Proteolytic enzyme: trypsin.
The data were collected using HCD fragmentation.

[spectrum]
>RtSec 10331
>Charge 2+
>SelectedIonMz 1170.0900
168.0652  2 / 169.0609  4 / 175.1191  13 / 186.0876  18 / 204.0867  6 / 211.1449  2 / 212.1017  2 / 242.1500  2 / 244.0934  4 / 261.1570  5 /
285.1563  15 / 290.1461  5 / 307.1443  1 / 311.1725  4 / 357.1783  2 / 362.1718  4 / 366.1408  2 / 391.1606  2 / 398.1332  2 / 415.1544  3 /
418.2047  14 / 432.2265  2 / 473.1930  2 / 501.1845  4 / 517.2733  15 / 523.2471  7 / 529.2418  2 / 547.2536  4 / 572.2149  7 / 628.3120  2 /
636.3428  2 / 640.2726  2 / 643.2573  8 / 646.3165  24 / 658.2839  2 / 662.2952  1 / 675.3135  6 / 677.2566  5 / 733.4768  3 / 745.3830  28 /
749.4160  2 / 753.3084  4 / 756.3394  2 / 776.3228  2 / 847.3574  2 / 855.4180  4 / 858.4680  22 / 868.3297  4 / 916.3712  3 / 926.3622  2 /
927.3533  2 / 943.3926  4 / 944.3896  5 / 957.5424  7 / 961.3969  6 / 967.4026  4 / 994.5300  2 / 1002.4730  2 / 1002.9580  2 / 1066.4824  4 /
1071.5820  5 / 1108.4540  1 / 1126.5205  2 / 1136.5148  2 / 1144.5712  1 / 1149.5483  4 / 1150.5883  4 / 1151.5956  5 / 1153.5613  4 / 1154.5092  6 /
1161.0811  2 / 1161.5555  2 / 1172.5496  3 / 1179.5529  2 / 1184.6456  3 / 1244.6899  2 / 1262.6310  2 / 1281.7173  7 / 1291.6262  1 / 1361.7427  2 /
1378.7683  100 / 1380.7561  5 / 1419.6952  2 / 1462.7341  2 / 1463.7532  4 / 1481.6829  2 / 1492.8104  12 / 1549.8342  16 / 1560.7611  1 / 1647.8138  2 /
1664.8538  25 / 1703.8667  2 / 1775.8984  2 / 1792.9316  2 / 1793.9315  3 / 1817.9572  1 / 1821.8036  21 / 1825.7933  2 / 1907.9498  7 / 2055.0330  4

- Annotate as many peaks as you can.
  - 175.1191: y1
- 290.1461: y2
- 418.2047: y3
- 517.2733: y4
- 646.3165: y5
- 745.3830: y6
- 858.4680: y7
- 957.5424: y8
- 1071.5820: y9
- 1281.7173: y11
- 1378.7683: y12
- 1492.8104: y13
- 1549.8342: y14
- 1664.8538: y15
- 1792.9316: y16
- 1907.9498: y17
- 2055.0330: y18
- 186.0876: b2
- 285.1563: b3
- 432.2265: b4
- 547.2536: b5
- 675.3135: b6
- 847.3574: b8
- 961.3969: b9
- 628.3120: y5-H2O
- 1151.5956: y10-NH3
- 1361.7427: y12-NH3
- 1775.8984: y16-NH3
- 169.0609: b2-NH3
- 529.2418: b5-H2O
- 658.2839: b6-NH3
- 943.3926: b9-H2O
- 1154.5092: b11-NH3
- 1161.0811: precursor-H2O^2
- 211.1449: int PL
- 212.1017: int NP
- 244.0934: int DQ
- 311.1725: int PNV
- 357.1783: int EVQ
- 362.1718: int VFD
- 391.1606: int FDQ
- 415.1544: int QN(deam)GN
- 1793.9315: y16+i

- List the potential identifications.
  GQVFDQN(deam)GNPLPNVIVEVQDR
Certainty: very strong

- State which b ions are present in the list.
  b2, b3, b4, b5, b6, b8 and b9.

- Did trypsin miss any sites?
  None.

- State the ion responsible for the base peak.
  m/z: 1378.7683 | Ion: y12 | Description: the last 12 residues (PLPNVIVEVQDR), charge 1+